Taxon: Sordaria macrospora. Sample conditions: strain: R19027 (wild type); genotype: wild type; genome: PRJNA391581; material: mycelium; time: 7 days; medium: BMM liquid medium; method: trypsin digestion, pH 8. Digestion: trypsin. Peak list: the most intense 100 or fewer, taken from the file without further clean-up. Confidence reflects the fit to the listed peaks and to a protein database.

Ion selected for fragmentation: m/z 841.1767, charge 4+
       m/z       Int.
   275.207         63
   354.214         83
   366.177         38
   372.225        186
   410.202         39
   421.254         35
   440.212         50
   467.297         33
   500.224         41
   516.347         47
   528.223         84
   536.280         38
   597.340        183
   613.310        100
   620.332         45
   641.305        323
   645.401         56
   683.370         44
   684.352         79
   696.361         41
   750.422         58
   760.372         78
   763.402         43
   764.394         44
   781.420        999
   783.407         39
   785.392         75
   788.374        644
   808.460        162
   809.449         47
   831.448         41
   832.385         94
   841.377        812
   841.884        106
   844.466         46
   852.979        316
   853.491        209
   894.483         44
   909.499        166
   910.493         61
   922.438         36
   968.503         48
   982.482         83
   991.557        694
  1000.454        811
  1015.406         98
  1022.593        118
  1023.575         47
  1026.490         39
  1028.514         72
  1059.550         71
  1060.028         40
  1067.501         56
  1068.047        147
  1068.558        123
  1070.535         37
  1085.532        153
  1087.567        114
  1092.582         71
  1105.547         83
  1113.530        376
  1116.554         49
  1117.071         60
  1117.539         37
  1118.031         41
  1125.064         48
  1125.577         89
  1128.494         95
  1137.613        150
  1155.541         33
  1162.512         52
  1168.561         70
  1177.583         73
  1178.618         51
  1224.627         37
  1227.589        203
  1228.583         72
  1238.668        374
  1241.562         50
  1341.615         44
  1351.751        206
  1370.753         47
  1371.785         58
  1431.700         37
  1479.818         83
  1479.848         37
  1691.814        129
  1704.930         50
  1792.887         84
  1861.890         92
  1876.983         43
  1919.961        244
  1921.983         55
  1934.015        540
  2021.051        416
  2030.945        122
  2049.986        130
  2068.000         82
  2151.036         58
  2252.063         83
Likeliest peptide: FQDHIFPDINNSGGDPQKITDLTYEQLKK [confident, 99%]
Monoisotopic mass: 3360.6626 Da
Mass error: +4.5 ppm
Matched intensity: 47%
Backbone bonds with an ion: 20 of 28
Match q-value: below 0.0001
Protein match: Presequence protease, mitochondrial (SMACR_03968, A0A8S9A362)
Protein's organism: Sordaria macrospora
Annotation:
| m/z | ion |
|---|---|
| 275.207 | y2 |
| 516.347 | y4 |
| 645.401 | y5 |
| 808.460 | y6 |
| 909.499 | y7 |
| 1022.593 | y8 |
| 1137.613 | y9 |
| 1238.668 | y10 |
| 1351.751 | y11 |
| 1479.848 | y12 |
| 1704.930 | y14 |
| 852.979 | y14 2+ |
| 1876.983 | y16 |
| 1934.015 | y17 |
| 2021.051 | y18 |
| 1068.047 | y19 2+ |
| 1125.064 | y20 2+ |
| 528.223 | b4 |
| 641.305 | b5 |
| 788.374 | b6 |
| 1000.454 | b8 |
| 1113.530 | b9 |
| 1227.589 | b10 |
| 1341.615 | b11 |
| 844.466 | y14-NH3 2+ |
| 1059.550 | y19-NH3 2+ |
| 1116.554 | y20-NH3 2+ |
| 500.224 | a4 |
| 613.310 | a5 |
| 760.372 | a6 |
| 1085.532 | a9 |
| 354.214 | internal-PQK |
| 366.177 | internal-DHI |
| 440.212 | internal-PDIN |
| 467.297 | internal-PQKI |
| 683.370 | internal-PQKITD |
| 1228.583 | b10 isotope |
Further peaks fit a co-eluting peptide: IIGHDTIYDGLLDHGATSTSTTTPIPSPQPQK [z=4] - y3 372.225, b4 421.254, b5 536.280, y7 781.420, y9 991.557, b17 1792.887, b20 2068.000